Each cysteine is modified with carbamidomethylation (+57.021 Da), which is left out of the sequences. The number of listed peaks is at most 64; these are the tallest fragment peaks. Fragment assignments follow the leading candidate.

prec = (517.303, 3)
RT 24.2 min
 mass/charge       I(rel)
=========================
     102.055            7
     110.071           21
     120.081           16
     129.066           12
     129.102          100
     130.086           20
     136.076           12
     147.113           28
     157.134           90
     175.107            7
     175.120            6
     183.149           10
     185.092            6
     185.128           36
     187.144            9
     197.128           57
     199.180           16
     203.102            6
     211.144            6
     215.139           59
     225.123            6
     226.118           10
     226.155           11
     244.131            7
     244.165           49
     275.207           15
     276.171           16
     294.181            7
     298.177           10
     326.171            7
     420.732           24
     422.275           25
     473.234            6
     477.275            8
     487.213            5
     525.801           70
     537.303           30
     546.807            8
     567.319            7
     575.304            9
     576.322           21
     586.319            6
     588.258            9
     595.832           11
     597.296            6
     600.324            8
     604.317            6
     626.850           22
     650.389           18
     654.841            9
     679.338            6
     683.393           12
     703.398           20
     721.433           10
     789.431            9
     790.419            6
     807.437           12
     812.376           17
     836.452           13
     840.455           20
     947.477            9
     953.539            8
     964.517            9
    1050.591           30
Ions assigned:
- y1 +K, 147.113
- y2 +P, 244.165
- y5 +ETT, 575.304
- y6 +K, 703.398
- y7 +H, 840.455
- y7^2, 420.732
- y8 +L, 953.539
- y8^2, 477.275
- y9 +P, 1050.591
- y9^2, 525.801
- y10^2 +T, 576.322
- y11^2 +T, 626.850
- y12^2 +I, 683.393
- b2 +AL, 185.128
- y1-18, 129.102
- y1-17, 130.086
- y2-18, 226.155
- y10-18^2, 567.319
- a2, 157.134
- int. TT-28, 175.107
- int. PL-28, 183.149
- int. TT-18, 185.092
- int. IT-28, 187.144
- int. IT-18, 197.128
- int. TT, 203.102
- int. PL, 211.144
- int. IT, 215.139
- imm(E), 102.055
- imm(H), 110.071
Possible identities: {"ALITTPLHKETTPK": 0.99}
Precursor neutral mass: 1548.887 Da

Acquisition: The sample: run type: standard. Fragmentation | HCD. Material: synthetic peptides.